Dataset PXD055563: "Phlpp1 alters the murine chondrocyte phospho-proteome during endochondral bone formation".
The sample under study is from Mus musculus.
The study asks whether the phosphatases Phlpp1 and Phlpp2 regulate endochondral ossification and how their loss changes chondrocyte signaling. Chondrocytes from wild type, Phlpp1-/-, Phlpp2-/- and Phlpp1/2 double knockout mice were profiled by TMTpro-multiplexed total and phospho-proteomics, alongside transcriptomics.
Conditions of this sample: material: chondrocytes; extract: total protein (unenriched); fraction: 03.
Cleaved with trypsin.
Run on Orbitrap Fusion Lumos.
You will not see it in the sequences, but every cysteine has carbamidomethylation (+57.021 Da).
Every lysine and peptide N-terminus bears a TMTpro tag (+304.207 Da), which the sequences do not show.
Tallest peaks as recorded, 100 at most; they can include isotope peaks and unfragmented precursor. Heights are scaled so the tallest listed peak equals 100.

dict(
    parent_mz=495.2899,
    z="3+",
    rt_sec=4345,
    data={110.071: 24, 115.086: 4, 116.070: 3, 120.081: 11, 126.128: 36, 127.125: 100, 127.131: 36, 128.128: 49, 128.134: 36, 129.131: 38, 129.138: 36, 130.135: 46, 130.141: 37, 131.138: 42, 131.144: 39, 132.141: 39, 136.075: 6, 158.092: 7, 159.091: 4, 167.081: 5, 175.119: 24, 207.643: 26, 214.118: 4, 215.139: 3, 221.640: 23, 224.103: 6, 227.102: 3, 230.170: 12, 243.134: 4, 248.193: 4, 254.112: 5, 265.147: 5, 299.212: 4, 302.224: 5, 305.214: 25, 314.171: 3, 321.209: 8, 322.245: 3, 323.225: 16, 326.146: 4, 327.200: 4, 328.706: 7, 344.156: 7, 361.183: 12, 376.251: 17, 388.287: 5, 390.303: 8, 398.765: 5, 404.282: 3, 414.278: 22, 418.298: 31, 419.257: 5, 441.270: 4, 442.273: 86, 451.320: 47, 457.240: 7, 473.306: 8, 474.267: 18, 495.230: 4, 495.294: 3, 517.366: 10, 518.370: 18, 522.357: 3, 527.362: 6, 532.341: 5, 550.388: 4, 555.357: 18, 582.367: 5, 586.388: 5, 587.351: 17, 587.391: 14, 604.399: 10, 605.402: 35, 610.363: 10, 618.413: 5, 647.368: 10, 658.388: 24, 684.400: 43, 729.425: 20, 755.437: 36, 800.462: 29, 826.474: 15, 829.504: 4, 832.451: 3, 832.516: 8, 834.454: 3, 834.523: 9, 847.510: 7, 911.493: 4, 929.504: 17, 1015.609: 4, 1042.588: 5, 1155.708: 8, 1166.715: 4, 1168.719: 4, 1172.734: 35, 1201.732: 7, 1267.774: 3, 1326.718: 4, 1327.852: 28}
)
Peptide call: HLEAAALLGER
Chance of being right: 99%
Elemental formula: C59[13C]7H111N17[15N]2O19; Calculated mass: 1482.8479 Da; Mass error: -0.0 ppm; Bond coverage: 9 of 10; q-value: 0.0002; Protein: tRNA (adenine(58)-N(1))-methyltransferase non-catalytic subunit TRM6 (Trmt6, Q8CE96); Location: 357-367; Measured neutral mass: 1482.848 Da; Residues whose order the peaks leave open: G9-E10
Marked peaks: imm. H 110.071; reporter 126.128; reporter 127.125; reporter 127.131; reporter 128.128; reporter 128.134; reporter 129.131; reporter 129.138; reporter 130.135; reporter 130.141; reporter 131.138; reporter 131.144; reporter 132.141; y1-17 158.092; y1 175.119; int. AAA 214.118; int. LE-28 215.139; b1^2 221.640; int. LE 243.134; tag ion 305.214; int. LEA 314.171; int. AAAL 327.200; y3-17 344.156; y3 361.183; a1 414.278; b1 442.273; y4-17 457.240; y4 474.267; a2 527.362; b2 555.357; y5 587.351; y6 658.388; b3 684.400; y7 729.425; b4 755.437; y8 800.462; b5 826.474; y9-18 911.493; y9 929.504; y10 1042.588